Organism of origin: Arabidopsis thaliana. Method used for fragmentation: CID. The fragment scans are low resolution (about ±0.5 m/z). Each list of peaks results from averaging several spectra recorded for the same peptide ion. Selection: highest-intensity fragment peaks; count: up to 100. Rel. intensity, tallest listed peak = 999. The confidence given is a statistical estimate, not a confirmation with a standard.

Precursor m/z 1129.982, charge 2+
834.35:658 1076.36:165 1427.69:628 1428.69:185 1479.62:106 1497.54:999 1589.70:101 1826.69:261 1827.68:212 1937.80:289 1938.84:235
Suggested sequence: [+304.2054]-QC[+57.0215]GLPSFC[+57.0215]GDYGYC[+57.0215]DR
Confidence: 60%
Next best: another sequence or form - 40%
Explained peaks: 1076.36: b7-H2O, 1479.62: y12-NH3, 1589.70: b11, 1826.69: y15, 1827.68: y15 M+1